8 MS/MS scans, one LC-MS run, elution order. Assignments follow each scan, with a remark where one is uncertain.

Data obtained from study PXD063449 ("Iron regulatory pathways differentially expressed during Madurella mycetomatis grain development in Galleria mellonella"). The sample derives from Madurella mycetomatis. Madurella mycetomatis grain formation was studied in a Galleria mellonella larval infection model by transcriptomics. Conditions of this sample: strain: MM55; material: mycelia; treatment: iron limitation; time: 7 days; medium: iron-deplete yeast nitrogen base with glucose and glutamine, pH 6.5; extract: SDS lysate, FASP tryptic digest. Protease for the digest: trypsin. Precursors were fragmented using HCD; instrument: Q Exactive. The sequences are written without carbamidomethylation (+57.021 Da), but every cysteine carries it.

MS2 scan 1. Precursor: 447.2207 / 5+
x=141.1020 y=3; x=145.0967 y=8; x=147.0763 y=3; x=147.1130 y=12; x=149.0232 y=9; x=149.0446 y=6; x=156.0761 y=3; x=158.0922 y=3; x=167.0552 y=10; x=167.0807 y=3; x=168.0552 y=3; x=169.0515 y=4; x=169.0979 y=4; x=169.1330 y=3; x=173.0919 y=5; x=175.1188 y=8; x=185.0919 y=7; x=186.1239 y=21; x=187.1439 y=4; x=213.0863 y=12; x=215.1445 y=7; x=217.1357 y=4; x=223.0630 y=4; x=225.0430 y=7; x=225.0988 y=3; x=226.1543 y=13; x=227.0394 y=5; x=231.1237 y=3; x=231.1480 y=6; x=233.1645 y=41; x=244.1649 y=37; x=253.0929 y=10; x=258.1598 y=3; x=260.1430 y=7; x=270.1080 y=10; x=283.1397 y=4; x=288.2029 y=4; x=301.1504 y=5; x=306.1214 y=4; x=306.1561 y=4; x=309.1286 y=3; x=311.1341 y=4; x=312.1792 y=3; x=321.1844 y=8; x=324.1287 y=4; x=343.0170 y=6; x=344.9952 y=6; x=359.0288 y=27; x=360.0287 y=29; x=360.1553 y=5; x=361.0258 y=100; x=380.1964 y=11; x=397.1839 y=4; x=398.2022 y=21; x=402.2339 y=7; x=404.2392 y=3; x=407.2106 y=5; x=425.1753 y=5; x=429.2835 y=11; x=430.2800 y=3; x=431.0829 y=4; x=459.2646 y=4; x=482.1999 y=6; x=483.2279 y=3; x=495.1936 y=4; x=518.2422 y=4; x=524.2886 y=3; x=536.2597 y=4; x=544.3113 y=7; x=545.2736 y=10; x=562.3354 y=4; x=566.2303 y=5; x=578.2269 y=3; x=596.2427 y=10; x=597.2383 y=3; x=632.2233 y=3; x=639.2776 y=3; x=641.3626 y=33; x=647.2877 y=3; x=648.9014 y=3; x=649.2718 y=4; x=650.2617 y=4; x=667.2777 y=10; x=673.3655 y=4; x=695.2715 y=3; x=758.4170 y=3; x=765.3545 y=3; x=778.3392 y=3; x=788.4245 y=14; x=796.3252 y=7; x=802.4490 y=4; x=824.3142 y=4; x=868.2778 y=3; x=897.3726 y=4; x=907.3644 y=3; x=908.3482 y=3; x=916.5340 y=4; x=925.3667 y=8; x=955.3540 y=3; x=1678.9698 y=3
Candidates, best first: {"FITADHGNAEEMKFPDGKPK": 0.90}
Matched peaks: 147.1130 [y1+], 244.1649 [y2+], 429.2835 [y4+], 215.1445 [y4++], 544.3113 [y5+], 641.3626 [y6+], 321.1844 [y6++], 788.4245 [y7+], 916.5340 [y8+], 524.2886 [y9++], 226.1543 [y2-H2O+], 312.1792 [y6-H2O++], 650.2617 [b12-NH3++], 233.1645 [a2+], 270.1080 [internal PDG], 301.1504 [internal DGK], 309.1286 [internal HGN], 324.1287 [internal ADH], 360.1553 [internal FPD], 398.2022 [internal PDGK], 407.2106 [internal MKF], 425.1753 [internal TADH]

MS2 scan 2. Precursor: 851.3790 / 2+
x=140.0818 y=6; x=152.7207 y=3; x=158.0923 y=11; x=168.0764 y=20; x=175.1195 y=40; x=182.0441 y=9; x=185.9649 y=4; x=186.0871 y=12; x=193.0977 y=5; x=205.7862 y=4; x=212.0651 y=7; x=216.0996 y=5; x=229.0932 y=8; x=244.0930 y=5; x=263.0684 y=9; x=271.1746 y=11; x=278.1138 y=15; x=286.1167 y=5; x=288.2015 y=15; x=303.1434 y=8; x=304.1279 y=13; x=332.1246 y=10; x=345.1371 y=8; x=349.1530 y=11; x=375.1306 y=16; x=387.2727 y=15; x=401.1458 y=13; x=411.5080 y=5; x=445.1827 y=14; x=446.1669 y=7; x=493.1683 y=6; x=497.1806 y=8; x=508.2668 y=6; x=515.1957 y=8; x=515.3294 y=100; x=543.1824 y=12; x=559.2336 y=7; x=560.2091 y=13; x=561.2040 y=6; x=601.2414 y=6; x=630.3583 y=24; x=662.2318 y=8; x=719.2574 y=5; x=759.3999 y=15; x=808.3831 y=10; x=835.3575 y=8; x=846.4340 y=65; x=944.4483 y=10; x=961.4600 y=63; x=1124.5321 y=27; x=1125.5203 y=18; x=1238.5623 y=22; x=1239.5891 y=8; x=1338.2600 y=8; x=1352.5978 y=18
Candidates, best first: {"QGYNNYDSEDGAVLR via the M+1 peak": 0.99}
Matched peaks: 175.1195 [y1+], 288.2015 [y2+], 387.2727 [y3+], 515.3294 [y5+], 630.3583 [y6+], 759.3999 [y7+], 846.4340 [y8+], 961.4600 [y9+], 1124.5321 [y10+], 1238.5623 [y11+], 1352.5978 [y12+], 186.0871 [b2+], 349.1530 [b3+], 271.1746 [y2-NH3+], 944.4483 [y9-NH3+], 168.0764 [b2-H2O+], 332.1246 [b3-NH3+], 445.1827 [b4-H2O+], 446.1669 [b4-NH3+], 559.2336 [b5-H2O+], 560.2091 [b5-NH3+], 158.0923 [a2+], 229.0932 [internal NN], 244.0930 [internal DGA], 278.1138 [internal YN]

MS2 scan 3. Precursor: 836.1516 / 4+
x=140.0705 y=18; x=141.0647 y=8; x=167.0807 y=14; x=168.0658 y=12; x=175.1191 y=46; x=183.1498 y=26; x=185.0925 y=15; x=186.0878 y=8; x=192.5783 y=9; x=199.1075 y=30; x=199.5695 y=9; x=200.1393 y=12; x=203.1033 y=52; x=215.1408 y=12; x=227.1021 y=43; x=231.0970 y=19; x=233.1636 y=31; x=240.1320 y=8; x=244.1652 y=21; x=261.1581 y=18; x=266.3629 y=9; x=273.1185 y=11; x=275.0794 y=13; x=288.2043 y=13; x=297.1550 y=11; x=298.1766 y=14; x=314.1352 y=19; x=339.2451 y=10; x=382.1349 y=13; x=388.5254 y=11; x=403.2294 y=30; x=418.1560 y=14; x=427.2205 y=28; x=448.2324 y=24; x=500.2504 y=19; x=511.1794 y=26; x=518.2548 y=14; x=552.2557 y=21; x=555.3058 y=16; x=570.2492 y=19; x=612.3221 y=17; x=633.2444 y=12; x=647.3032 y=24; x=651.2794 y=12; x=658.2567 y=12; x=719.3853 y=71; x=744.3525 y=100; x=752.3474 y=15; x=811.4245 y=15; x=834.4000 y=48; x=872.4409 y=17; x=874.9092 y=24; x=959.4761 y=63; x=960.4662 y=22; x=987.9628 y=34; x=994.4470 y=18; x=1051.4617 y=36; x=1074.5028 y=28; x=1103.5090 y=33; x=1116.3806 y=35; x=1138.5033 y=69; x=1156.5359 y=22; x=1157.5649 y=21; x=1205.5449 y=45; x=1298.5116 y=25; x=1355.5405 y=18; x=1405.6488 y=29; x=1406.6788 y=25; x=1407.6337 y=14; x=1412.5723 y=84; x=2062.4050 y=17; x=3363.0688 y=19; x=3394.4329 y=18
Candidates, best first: {"TEDGGAAKPSLEPLPESANASIMDSKPEDIDR via the M+1 peak": 0.90}
Matched peaks: 175.1191 [y1+], 403.2294 [y3+], 518.2548 [y4+], 647.3032 [y5+], 744.3525 [y6+], 872.4409 [y7+], 959.4761 [y8+], 1074.5028 [y9+], 1205.5449 [y10+], 1405.6488 [y12+], 874.9092 [y16++], 987.9628 [y18++], 231.0970 [b2+], 1156.5359 [b12+], 273.1185 [y2-NH3+], 500.2504 [y4-H2O+], 203.1033 [a2+], 186.0878 [internal GGA], 298.1766 [internal PSL], 314.1352 [internal PES], 427.2205 [internal PSLE], 570.2492 [internal PESANA]

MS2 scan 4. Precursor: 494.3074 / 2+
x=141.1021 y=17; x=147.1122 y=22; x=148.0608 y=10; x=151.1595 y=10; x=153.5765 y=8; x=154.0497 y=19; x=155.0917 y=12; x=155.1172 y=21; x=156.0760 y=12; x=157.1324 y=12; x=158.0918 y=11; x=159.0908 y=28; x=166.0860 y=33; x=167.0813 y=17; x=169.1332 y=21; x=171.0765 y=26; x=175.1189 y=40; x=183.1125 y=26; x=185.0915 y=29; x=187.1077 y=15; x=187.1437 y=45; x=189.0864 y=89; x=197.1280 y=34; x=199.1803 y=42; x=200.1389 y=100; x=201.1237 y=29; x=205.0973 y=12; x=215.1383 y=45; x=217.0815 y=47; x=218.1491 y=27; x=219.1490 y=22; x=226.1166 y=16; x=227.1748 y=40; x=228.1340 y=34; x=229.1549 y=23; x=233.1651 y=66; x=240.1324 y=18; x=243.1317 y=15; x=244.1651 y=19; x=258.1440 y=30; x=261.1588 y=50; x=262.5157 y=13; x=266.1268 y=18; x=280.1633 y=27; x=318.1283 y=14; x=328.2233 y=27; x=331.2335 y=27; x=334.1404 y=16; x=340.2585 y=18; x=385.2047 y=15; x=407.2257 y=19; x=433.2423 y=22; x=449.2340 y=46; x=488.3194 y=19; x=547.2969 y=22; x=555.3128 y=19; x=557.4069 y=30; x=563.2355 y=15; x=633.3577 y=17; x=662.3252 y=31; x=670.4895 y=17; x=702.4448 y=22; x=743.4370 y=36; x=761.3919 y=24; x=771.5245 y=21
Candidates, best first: {"SETILLLAK": 0.75, "none of these": 0.25}
Matched peaks: 147.1122 [y1+], 218.1491 [y2+], 331.2335 [y3+], 670.4895 [y6+], 771.5245 [y7+], 217.0815 [b2+], 318.1283 [b3+], 200.1389 [y2-H2O+], 201.1237 [y2-NH3+], 189.0864 [a2+]

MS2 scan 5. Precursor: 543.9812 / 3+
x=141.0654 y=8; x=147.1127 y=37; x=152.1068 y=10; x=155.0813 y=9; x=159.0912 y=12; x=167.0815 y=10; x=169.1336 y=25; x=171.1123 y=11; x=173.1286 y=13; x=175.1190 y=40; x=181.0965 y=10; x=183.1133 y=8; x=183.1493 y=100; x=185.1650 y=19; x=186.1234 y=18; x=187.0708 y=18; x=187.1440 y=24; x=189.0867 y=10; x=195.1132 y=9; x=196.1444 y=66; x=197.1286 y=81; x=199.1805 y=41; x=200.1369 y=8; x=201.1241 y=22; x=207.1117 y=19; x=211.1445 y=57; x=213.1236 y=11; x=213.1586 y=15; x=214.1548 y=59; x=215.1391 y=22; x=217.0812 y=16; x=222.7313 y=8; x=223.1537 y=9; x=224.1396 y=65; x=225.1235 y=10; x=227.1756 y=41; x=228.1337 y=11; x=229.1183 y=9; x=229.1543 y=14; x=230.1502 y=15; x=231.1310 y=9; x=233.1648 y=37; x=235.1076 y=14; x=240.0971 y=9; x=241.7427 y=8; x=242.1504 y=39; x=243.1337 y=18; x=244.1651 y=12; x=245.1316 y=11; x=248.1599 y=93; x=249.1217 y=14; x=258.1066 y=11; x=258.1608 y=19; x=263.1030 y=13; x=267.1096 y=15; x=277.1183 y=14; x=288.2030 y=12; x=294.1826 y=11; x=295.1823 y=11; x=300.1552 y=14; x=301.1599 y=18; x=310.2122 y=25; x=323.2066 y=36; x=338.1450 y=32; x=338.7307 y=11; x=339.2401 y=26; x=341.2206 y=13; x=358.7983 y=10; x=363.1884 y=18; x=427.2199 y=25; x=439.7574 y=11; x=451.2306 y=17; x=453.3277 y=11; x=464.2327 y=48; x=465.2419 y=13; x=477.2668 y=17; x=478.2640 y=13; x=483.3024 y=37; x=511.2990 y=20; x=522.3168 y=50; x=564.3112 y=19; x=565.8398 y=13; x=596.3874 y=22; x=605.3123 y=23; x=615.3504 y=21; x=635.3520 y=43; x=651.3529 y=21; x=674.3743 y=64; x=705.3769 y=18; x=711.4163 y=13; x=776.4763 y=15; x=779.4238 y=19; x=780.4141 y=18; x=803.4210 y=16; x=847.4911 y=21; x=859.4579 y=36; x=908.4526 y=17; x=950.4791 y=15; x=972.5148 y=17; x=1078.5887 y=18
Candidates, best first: {"QLVPIKFEPITDTK via the M+1 peak": 0.99}
Matched peaks: 147.1127 [y1+], 248.1599 [y2+], 363.1884 [y3+], 464.2327 [y4+], 674.3743 [y6+], 803.4210 [y7+], 950.4791 [y8+], 1078.5887 [y9+], 242.1504 [b2+], 341.2206 [b3+], 230.1502 [y2-H2O+], 231.1310 [y2-NH3+], 224.1396 [b2-H2O+], 225.1235 [b2-NH3+], 323.2066 [b3-H2O+], 214.1548 [a2+], 310.2122 [internal LVP], 339.2401 [internal PIK], 427.2199 [internal PITD], 615.3504 [internal PIKFE]

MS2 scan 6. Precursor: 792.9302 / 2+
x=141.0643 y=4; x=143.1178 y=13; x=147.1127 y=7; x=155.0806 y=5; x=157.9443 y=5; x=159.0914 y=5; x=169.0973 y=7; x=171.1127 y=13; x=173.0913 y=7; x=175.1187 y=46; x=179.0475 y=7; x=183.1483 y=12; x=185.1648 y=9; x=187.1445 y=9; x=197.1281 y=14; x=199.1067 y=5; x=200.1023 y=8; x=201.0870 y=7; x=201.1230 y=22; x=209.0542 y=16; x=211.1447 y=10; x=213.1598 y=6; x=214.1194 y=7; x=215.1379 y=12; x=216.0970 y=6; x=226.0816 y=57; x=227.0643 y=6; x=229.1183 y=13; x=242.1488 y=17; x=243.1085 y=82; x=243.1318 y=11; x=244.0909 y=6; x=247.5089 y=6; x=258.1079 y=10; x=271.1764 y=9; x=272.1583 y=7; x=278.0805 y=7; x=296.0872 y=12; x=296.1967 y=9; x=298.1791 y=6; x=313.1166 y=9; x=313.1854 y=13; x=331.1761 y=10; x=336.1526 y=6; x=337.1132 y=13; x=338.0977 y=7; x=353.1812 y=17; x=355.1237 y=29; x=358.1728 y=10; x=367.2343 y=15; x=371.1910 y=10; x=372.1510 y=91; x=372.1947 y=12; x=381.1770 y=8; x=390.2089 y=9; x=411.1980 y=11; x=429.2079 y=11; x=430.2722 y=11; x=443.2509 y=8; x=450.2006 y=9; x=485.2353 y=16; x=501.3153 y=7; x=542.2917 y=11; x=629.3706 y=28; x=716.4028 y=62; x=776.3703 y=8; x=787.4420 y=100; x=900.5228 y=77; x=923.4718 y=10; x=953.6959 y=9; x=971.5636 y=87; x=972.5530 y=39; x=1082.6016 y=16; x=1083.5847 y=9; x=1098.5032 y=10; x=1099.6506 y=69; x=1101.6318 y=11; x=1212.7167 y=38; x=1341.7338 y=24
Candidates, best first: {"NQELQALASGAAAAIR via the M+1 peak": 0.99}
Matched peaks: 175.1187 [y1+], 430.2722 [y4+], 501.3153 [y5+], 629.3706 [y7+], 716.4028 [y8+], 787.4420 [y9+], 900.5228 [y10+], 971.5636 [y11+], 1212.7167 [y13+], 1341.7338 [y14+], 243.1085 [b2+], 372.1510 [b3+], 485.2353 [b4+], 271.1764 [y2-NH3+], 1082.6016 [y12-NH3+], 226.0816 [b2-NH3+], 355.1237 [b3-NH3+], 200.1023 [internal QA], 214.1194 [internal AAA], 215.1379 [internal EL-CO], 216.0970 [internal ASG], 242.1488 [internal LQ], 243.1318 [internal EL], 258.1079 [internal QE], 272.1583 [internal LAS], 313.1854 [internal LQA], 353.1812 [internal QEL-H2O], 371.1910 [internal QEL]

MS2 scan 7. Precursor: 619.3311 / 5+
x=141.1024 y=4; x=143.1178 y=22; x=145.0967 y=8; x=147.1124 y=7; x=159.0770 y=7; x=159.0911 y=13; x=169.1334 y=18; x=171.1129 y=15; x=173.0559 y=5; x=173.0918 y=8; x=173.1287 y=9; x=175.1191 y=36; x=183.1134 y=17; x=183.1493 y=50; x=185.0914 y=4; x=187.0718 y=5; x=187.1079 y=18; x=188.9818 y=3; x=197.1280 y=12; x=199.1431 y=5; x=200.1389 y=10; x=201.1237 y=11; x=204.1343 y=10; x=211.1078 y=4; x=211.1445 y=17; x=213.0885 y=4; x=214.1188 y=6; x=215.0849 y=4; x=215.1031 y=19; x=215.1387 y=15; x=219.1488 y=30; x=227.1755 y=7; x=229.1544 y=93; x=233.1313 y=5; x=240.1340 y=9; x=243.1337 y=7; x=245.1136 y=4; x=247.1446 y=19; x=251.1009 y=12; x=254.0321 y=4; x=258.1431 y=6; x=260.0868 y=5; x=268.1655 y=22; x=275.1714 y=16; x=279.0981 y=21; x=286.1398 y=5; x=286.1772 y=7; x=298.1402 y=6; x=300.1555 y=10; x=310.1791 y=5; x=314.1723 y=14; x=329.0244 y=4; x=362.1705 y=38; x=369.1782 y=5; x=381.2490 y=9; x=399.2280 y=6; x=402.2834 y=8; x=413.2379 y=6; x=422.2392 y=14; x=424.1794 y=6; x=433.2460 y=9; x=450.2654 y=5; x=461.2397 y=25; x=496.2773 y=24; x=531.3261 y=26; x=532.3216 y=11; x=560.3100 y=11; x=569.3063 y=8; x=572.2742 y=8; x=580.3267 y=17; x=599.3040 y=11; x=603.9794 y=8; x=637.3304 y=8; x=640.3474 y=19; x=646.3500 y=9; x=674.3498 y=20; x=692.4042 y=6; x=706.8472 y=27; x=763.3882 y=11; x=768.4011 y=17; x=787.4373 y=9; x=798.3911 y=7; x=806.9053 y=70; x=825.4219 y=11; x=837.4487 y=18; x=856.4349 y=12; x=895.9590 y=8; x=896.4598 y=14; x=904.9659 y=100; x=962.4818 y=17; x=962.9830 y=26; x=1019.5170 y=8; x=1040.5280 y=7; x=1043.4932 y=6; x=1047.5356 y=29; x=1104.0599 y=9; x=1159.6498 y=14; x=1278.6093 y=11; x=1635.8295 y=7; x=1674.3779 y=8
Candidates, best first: {"FVDVVNLPIGIDPVSLSQHREEDEVKR via the M+2 peak": 0.99}
Matched peaks: 175.1191 [y1+], 402.2834 [y3+], 531.3261 [y4+], 646.3500 [y5+], 599.3040 [y9++], 706.8472 [y11++], 763.3882 [y12++], 806.9053 [y13++], 856.4349 [y14++], 904.9659 [y15++], 962.4818 [y16++], 1047.5356 [y18++], 247.1446 [b2+], 362.1705 [b3+], 461.2397 [b4+], 560.3100 [b5+], 674.3498 [b6+], 787.4373 [b7+], 798.3911 [y13-NH3++], 895.9590 [y15-H2O++], 896.4598 [y15-NH3++], 219.1488 [a2+], 433.2460 [a4+], 268.1655 [internal PIG], 286.1398 [internal GID], 314.1723 [internal VDV], 381.2490 [internal LPIG], 413.2379 [internal VDVV], 496.2773 [internal PIGID], 962.9830 [y16++ isotope]

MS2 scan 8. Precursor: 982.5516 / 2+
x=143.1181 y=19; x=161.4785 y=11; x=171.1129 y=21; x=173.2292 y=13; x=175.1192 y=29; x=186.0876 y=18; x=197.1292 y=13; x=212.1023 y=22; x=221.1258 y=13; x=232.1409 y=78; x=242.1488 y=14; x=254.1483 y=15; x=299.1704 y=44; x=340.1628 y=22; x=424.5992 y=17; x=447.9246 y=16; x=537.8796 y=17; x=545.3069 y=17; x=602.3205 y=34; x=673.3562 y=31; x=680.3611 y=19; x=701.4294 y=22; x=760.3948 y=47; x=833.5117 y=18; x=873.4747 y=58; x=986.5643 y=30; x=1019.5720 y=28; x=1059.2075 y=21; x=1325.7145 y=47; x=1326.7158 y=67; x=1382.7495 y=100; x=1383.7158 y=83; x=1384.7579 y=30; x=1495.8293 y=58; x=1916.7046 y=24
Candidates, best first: {"AVIGQLGPNQILSAGVVDGR": 0.99}
Matched peaks: 175.1192 [y1+], 232.1409 [y2+], 545.3069 [y5+], 602.3205 [y6+], 673.3562 [y7+], 760.3948 [y8+], 873.4747 [y9+], 986.5643 [y10+], 1325.7145 [y13+], 1382.7495 [y14+], 1495.8293 [y15+], 171.1129 [b2+], 143.1181 [a2+], 186.0876 [internal GQ], 212.1023 [internal PN], 242.1488 [internal QL], 299.1704 [internal IGQ], 340.1628 [internal PNQ], 1326.7158 [y13+ isotope]